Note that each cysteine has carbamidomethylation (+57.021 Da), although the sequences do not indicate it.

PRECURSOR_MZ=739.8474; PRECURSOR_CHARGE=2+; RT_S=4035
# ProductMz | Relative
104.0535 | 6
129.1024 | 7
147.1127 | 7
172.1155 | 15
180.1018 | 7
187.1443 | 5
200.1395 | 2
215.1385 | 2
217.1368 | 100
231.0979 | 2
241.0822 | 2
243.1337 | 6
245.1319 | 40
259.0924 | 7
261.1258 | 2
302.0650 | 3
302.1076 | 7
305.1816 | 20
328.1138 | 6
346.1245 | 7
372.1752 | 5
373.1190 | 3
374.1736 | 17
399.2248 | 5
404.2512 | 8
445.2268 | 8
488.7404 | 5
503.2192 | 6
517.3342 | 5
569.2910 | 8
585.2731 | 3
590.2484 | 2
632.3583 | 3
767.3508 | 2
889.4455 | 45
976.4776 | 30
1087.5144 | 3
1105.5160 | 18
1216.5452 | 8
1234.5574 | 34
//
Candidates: {"MIEESPCDLVSAK": "very strong, 99%"}
Modifications: only the fixed ones | Monoisotopic mass: 1477.6793 Da | Precursor mass error: +0.7 ppm | Share of listed intensity explained: 89% | Cleavages seen: 9 of 12 | Protein match: Biotin carboxylase (BSQ49_03630, A0A3Q8CYB0) | Precursor neutral mass: 1477.680 Da | Order not shown by the fragments: M1-I2, P6-C7, S11-A12
Peak assignments: 104.0535 M immonium, 129.1024 y1-H2O, 147.1127 y1, 200.1395 y2-H2O, 215.1385 internal IE-CO, 217.1368 a2, 231.0979 internal EE-CO, 241.0822 internal EE-H2O, 243.1337 internal IE, 245.1319 b2, 259.0924 internal EE, 305.1816 y3, 328.1138 internal EES-H2O, 346.1245 internal EES, 372.1752 internal IEE, 373.1190 internal PCD, 374.1736 b3, 404.2512 y4, 445.2268 y8 2+, 488.7404 y9 2+, 503.2192 b4, 517.3342 y5, 585.2731 internal PCDLV, 590.2484 b5, 632.3583 y6, 889.4455 y8, 976.4776 y9, 1087.5144 y10-H2O, 1105.5160 y10, 1216.5452 y11-H2O, 1234.5574 y11

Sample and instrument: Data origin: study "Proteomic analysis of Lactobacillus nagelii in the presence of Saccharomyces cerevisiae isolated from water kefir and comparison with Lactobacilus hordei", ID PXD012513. Sample details: organism: Liquorilactobacillus hordei; strain: TMW 1.1822; material: whole culture cells; treatment: none (single culture); time: 10 hour; medium: water kefir medium. The proteins had been digested by trypsin. Spectra were recorded on Q Exactive HF using HCD fragmentation.